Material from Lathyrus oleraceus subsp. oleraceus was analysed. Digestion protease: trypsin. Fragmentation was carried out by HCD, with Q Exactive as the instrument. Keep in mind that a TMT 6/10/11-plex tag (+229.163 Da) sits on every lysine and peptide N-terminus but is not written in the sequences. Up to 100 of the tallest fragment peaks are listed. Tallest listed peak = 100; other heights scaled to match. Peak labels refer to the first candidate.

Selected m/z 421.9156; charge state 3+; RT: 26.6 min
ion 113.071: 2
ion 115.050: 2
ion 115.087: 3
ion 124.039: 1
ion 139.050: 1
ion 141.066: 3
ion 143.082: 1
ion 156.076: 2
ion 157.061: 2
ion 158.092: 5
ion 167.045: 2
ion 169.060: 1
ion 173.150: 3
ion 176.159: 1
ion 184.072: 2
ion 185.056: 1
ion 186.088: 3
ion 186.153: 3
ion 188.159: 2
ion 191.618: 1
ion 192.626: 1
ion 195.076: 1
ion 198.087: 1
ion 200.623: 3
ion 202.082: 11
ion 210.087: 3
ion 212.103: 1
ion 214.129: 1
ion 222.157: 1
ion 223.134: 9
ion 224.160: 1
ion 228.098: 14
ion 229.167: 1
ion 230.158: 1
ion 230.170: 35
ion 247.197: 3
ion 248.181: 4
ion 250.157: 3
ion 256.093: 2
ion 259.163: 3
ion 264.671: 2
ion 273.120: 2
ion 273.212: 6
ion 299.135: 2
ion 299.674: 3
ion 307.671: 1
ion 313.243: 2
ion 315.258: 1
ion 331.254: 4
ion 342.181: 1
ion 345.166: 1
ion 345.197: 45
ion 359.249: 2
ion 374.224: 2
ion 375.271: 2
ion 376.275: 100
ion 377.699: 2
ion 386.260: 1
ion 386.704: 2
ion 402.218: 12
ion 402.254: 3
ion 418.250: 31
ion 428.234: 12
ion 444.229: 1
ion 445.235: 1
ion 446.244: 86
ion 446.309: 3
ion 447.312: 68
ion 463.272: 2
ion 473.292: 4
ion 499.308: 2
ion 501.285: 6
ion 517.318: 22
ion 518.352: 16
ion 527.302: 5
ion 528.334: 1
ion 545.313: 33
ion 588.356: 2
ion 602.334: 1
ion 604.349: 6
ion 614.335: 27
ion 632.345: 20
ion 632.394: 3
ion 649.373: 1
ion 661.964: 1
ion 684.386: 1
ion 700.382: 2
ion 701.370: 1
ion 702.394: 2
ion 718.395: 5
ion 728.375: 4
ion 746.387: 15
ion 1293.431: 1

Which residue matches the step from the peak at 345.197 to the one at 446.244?
The residue mass of threonine (T) is 101.048, which matches the gap of 101.047.

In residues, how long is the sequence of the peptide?
The peptide has 8 residues.

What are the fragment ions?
{"y1": 376.28, "b2": 446.24, "y2": 447.31, "b1": 345.20, "tag ion": 230.17, "b3": 545.31, "a2": 418.25, "b4-18": 614.34, "a3": 517.32, "b4": 632.35, "y3": 518.35, "b5": 746.39, "b2-18": 428.23, "int(SN)": 202.08, "a4": 604.35, "a5": 718.40, "b3-18": 527.30, "int(NA-28)": 158.09, "b5-18": 728.38, "int(AA-28)": 115.09, "y4": 632.39, "int(NA)": 186.09, "y5-17": 702.39, "y1-17": 359.25, "int(SN-18)": 184.07, "int(SNA)": 273.12, "int(AA)": 143.08, "y2^2+": 224.16}

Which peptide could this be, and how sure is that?
DTVSNAAK (confidence 0.99)

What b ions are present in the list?
b1, b2, b3, b4 and b5.

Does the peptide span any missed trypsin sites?
It has none.

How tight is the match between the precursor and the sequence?
The mass error is +1.1 ppm, as the calculated m/z is 421.9151.